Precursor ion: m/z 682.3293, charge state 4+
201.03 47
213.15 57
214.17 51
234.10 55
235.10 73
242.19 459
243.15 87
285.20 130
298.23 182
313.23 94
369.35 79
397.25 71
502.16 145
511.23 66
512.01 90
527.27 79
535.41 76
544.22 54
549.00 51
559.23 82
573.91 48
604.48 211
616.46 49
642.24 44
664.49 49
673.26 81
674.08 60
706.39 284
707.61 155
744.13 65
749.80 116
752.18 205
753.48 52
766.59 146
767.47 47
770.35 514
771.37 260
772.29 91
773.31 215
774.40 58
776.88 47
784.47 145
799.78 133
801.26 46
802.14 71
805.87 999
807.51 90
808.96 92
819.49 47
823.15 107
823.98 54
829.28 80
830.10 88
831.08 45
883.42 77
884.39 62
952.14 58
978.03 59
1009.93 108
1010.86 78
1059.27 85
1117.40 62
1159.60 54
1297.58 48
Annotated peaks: y(2) at 234.10 | b(3) at 242.19 | a(4) at 285.20 | b(4) at 313.23 | y(4)-NH3 at 527.27 | y(4) at 544.22 | y(9) 2+ at 559.23 | y(10) 2+ at 616.46 | y(5) at 673.26 | y(18) 3+ at 706.39 | y(19) 3+ at 749.80 | y(6) at 770.35 | y(6) iso1 at 771.37 | y(20) 3+ at 773.31 | b(16) 2+ or y(21) 3+ at 805.87 | y(22) 3+ at 829.28 | y(14) 2+ at 830.10 | y(7) at 883.42 | y(16) 2+ at 952.14 | y(17) 2+ at 1009.93 | y(18) 2+ at 1059.27 | y(9) at 1117.40
Candidate sequences:
  AGLAPAEVDEDGKEINPHIPEYM[Oxidation]SK, probability 99%
Calculated monoisotopic mass: 2725.2905 Da | Mass error: -0.9 ppm | Explained intensity: 54% | Bond coverage: 15 of 24 | Residues the ladder does not order: A1-L3, E10-D11, G12-I15, P17-H18, Y22-M23, S24-K25

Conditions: The sample was taken from Arabidopsis thaliana. Sample details: genotype: DCS5 overexpression (YFP tag); treatment: immunoprecipitation bait DCS5 (YFP tag). Proteins were cut into peptides with trypsin. Run on Orbitrap Fusion, fragmented with HCD. Low-resolution MS/MS; allow 0.5 m/z on fragment masses.